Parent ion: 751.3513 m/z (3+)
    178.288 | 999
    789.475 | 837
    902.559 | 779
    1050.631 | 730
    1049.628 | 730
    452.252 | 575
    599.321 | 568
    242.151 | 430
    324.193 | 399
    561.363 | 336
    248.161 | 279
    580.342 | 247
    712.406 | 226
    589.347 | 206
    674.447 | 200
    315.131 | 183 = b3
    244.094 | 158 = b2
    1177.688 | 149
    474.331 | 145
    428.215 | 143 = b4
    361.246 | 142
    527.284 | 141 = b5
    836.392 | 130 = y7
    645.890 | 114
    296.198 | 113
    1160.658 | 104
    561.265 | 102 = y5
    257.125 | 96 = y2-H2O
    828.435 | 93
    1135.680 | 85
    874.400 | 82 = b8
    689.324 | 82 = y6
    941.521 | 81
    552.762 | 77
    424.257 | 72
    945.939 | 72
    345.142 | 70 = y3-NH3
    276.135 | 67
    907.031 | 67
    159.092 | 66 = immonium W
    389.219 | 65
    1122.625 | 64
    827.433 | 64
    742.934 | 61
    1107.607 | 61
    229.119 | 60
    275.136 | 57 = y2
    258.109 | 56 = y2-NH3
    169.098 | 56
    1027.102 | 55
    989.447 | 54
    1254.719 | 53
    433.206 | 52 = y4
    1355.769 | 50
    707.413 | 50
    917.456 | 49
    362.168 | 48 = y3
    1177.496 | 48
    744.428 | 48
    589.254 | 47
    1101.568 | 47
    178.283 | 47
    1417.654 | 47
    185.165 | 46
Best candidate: DQALVTDMWENLFQQASQQ - 0.90
Calculated mass: 2251.0215 Da; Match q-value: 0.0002; From protein: Uncharacterized protein YfcL (yfcL, P64541); Taxon: Escherichia coli; Residues whose order the peaks leave open: D1-Q2, T6-M8, W9-L12

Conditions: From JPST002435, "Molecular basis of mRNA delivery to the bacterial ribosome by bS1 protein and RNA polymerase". Origin (species): Escherichia coli. Conditions of this sample: fraction: peptide SEC fraction 8. The peptides come from proteins digested with trypsin. The mass spectrometer used was Orbitrap Fusion Lumos, with HCD as the fragmentation method.